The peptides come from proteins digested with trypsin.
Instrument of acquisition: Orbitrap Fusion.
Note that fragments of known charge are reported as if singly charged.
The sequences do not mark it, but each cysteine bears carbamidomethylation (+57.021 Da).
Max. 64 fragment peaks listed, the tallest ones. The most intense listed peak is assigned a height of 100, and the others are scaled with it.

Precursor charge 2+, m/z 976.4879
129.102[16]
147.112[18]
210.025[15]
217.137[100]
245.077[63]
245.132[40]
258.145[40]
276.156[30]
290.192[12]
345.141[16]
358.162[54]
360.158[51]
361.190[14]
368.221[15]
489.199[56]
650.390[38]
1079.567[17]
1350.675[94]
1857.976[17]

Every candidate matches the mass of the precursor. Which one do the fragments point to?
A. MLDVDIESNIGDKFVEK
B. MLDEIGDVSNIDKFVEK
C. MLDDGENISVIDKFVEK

MLDEIGDVSNIDKFVEK, choice B.

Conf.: 0.99
Peak annotations: 217.137 (a2); 1350.675 (y12); 245.077 (int(DE)); 489.199 (b4); 358.162 (int(LDE)); 360.158 (b3); 258.145 (y2-H2O); 245.132 (b2); 650.390 (y5); 276.156 (y2); 147.112 (y1); 1079.567 (y9); 129.102 (y1-H2O)